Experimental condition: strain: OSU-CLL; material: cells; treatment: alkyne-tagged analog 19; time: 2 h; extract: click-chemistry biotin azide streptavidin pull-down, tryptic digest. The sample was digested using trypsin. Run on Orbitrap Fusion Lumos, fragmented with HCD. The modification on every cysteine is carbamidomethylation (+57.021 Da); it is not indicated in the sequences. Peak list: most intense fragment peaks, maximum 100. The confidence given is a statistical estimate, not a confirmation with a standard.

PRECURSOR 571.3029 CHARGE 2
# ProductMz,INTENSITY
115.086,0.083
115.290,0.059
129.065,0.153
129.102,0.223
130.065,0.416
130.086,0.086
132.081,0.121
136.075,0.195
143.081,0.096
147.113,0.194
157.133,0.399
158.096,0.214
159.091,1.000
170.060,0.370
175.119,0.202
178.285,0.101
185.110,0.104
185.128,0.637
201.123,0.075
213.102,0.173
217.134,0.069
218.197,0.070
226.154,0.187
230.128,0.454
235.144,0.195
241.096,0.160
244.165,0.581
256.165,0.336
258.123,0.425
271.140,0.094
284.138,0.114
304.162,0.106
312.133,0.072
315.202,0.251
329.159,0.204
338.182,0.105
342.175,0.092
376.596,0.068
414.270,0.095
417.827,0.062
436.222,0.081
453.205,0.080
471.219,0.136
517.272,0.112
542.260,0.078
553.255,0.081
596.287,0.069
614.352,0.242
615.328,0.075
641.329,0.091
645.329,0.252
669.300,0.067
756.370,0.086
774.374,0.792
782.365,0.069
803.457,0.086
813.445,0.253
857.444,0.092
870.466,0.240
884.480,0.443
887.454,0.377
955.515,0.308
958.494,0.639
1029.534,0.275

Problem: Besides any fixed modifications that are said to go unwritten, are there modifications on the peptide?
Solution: Nope.

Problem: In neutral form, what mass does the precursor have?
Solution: 1140.591 Da. Working: subtract the proton mass 1.00728 from the m/z, then multiply by 2.

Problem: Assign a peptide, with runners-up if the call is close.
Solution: WAAAQAEVAPK - very high

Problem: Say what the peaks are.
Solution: 147.113 y(1); 244.165 y(2); 315.202 y(3); 414.270 y(4); 614.352 y(6); 813.445 y(8); 884.480 y(9); 955.515 y(10); 258.123 b(2); 329.159 b(3); 129.102 y(1)-H2O; 130.086 y(1)-NH3; 226.154 y(2)-H2O; 230.128 a(2); 271.140 internal AAQ; 342.175 internal AAAQ; 159.091 Imm-W

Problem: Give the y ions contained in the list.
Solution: y1, y2, y3, y4, y6, y8, y9 and y10.